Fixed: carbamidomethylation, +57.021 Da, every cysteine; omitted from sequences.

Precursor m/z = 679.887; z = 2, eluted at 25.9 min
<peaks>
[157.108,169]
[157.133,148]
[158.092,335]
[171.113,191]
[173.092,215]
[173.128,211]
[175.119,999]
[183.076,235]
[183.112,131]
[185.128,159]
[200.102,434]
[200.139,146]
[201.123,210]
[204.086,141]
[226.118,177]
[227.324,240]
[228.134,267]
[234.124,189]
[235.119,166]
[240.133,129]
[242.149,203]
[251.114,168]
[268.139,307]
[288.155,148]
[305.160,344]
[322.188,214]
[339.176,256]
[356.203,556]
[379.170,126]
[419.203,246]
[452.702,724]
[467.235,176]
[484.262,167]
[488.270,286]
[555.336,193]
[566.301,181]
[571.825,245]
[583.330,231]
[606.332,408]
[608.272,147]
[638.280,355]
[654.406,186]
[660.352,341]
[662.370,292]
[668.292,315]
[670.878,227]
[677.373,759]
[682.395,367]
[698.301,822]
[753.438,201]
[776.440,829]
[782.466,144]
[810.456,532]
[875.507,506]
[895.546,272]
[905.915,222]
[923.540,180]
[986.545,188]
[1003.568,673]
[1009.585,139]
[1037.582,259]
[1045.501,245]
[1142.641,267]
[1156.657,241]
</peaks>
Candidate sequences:
1) AQRQVVAGLNFR (prob. 99%)
PTMs: none
Formula: C59H99N21O16
Calculated mass: 1357.7579 Da
Bonds covered: 10 of 11
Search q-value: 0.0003
Peak annotations:
y1-H2O	157.108
y1-NH3	158.092
int. VA	171.113
y1	175.119
b2-NH3	183.076
b2	200.102
int. QV-CO	200.139
int. QV	228.134
int. AGL	242.149
y2-NH3	305.160
y2	322.188
b3-NH3	339.176
b3	356.203
y3-NH3	419.203
b4-NH3	467.235
b4	484.262
a5	555.336
b5-NH3	566.301
y10-NH3++	571.825
b5	583.330
y5	606.332
a6	654.406
precursor-H2O++	670.878
y6	677.373
b6	682.395
b7	753.438
y7	776.440
a8	782.466
b8	810.456
y8	875.507
a9	895.546
b9	923.540
y9-NH3	986.545
y9	1003.568
a10	1009.585
b10	1037.582
y10-NH3	1142.641

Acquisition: Experimental condition: material: plasma. enzyme=trypsin. How were the ions fragmented? By HCD.